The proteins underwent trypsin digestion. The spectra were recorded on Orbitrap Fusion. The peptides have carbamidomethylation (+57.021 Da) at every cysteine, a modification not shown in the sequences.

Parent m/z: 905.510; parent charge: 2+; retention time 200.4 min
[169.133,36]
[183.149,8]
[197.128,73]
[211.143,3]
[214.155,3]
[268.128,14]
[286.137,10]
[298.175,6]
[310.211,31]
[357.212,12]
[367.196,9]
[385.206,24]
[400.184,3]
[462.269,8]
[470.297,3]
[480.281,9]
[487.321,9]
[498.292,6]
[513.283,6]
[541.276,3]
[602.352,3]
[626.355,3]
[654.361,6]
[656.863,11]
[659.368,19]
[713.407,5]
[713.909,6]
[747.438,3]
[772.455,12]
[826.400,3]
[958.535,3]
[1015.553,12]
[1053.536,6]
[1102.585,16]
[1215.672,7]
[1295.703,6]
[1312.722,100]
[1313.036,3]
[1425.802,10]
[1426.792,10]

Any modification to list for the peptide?
Negative.

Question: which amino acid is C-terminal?
Lysine, symbol K.

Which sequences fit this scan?
- STPVLPLSGWIGDNLLK (0.99)

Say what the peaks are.
169.133: internal-PV-CO, 183.149: internal-LP-CO, 197.128: internal-PV, 211.143: internal-LP, 268.128: b3-H2O, 286.137: b3, 298.175: internal-TPV, 310.211: internal-PVL, 357.212: a4, 367.196: b4-H2O, 385.206: b4, 400.184: internal-IGDN, 470.297: y4-NH3, 480.281: b5-H2O, 487.321: y4, 498.292: b5, 541.276: internal-PLSGW, 602.352: y5, 654.361: internal-PLSGWI, 656.863: y12++, 659.368: y6, 713.407: y13++, 713.909: y13++ M+1, 772.455: y7, 958.535: y8, 1015.553: y9, 1102.585: y10, 1215.672: y11, 1295.703: y12-NH3, 1312.722: y12, 1425.802: y13

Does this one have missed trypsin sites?
Count: 0.

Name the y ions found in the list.
y4, y5, y6, y7, y8, y9, y10, y11, y12 and y13.

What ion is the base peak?
Peak at m/z 1312.722, assigned y12: the last 12 residues (PLSGWIGDNLLK), charge 1+.